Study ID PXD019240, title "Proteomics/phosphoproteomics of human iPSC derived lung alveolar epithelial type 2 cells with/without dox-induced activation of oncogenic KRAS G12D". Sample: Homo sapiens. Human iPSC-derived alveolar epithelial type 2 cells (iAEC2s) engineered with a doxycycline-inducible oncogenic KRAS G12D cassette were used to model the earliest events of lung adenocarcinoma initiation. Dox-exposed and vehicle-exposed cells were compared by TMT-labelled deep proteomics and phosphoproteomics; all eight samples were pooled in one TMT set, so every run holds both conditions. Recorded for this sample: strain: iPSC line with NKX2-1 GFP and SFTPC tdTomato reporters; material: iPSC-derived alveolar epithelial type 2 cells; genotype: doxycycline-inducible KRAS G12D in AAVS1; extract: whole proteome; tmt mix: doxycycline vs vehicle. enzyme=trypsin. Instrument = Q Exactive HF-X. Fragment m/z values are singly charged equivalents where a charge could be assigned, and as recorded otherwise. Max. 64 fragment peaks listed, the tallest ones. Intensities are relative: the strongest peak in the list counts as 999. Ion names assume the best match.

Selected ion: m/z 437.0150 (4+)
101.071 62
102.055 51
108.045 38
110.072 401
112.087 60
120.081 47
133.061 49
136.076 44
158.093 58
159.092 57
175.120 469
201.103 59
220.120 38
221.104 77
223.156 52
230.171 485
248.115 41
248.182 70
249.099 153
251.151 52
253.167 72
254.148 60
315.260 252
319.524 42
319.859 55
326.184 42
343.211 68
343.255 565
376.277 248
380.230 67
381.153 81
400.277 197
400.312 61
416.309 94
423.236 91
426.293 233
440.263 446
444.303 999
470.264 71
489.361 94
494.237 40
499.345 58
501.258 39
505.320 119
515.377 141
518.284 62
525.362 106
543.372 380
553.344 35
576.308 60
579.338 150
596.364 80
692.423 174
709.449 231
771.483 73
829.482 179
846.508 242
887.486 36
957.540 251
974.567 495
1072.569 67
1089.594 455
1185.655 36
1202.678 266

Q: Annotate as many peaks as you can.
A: y_1 175.120; y_3 343.211; y_4 440.263; y_5 596.364; y_6 709.449; y_7 846.508; y_8 974.567; y_9 1089.594; y_10 1202.678; b_1 343.255; b_2 444.303; b_3 543.372; b_5 771.483; y_1-NH3 158.093; y_3-NH3 326.184; y_4-NH3 423.236; y_5-NH3 579.338; y_6-NH3 692.423; y_7-NH3 829.482; y_8-NH3 957.540; y_9-NH3 1072.569; y_10-NH3 1185.655; b_2-H2O 426.293; b_3-H2O 525.362; a_1 315.260; a_2 416.309; a_3 515.377; internal HL-CO 223.156; internal HL 251.151; internal DQH 381.153; internal LDQH 494.237; Q immonium 101.071; H immonium 110.072; R-NH3 immonium 112.087; intact tag 230.171

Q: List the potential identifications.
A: (tmt)-ITVLDQHLRPPAR
Conf.: 99%

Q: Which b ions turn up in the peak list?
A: b1, b2, b3 and b5.

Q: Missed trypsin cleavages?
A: No missed sites.

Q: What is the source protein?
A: Alpha-tubulin N-acetyltransferase 1 (ATAT1, Q5SQI0), residues 15 to 27.

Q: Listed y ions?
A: y1, y3, y4, y5, y6, y7, y8, y9 and y10.